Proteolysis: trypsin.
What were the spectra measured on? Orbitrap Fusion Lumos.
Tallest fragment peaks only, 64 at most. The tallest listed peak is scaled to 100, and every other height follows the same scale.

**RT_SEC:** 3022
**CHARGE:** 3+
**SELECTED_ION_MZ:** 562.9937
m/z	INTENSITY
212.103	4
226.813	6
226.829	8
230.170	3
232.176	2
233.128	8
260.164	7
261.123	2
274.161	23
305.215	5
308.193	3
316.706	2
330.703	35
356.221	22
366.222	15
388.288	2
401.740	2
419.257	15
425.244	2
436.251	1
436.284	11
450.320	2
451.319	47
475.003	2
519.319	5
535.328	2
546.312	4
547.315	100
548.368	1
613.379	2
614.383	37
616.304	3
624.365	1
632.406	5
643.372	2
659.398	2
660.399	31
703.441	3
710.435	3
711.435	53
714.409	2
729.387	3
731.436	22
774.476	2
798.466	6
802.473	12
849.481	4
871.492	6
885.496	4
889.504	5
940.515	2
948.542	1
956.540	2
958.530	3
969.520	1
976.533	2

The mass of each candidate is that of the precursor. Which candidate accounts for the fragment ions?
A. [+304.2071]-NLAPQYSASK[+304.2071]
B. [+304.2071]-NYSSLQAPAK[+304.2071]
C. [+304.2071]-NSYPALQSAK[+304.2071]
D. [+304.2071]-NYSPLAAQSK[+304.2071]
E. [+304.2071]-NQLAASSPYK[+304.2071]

[+304.2071]-NQLAASSPYK[+304.2071], candidate E. Matched b and y ion counts: 2 for A, 2 for B, 2 for C, 2 for D and 14 for E.

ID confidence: confident, 99%
Fragment ions:
- 233.128: int PY-CO
- 261.123: int PY
- 305.215: cleaved tag
- 356.221: y3 2+
- 419.257: b1
- 451.319: y1
- 519.319: a2
- 547.315: b2
- 614.383: y2
- 632.406: a3
- 643.372: b3-NH3
- 660.399: b3
- 703.441: a4
- 711.435: y3
- 714.409: b4-NH3
- 731.436: b4
- 774.476: a5
- 798.466: y4
- 802.473: b5
- 871.492: b6-H2O
- 885.496: y5
- 889.504: b6
- 948.542: a7
- 956.540: y6
- 958.530: b7-H2O
- 976.533: b7